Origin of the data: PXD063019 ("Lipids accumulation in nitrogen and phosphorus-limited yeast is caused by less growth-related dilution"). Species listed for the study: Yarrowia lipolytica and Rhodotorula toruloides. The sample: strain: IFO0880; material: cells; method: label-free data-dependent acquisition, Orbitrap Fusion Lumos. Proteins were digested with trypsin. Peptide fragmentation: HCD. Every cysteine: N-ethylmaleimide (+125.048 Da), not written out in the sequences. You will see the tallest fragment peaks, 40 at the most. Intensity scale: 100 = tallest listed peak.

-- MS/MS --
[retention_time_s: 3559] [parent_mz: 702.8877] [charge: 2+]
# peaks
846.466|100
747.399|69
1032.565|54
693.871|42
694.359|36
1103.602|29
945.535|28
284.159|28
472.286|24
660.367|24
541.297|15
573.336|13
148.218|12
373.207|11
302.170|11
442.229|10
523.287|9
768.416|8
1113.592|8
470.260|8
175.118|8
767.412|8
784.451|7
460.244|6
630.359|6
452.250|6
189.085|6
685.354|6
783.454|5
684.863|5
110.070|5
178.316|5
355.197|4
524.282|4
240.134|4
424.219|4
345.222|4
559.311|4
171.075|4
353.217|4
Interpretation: STLASVVSSTPSLR
Reliability: 0.99
Mass error: -0.8 ppm
Intensity explained: 69%
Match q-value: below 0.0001
Measured neutral mass: 1403.761 Da
Ion assignments: b2-H2O = 171.075, y1 = 175.118, b2 = 189.085, b3-H2O = 284.159, b3 = 302.170, b4-H2O = 355.197, b4 = 373.207, b5-H2O = 442.229, b5 = 460.244, y4 = 472.286, b6-H2O = 541.297, b6 = 559.311, y5 = 573.336, y6 = 660.367, y7 = 747.399, y8 = 846.466, y9 = 945.535, y10 = 1032.565, y11 = 1103.602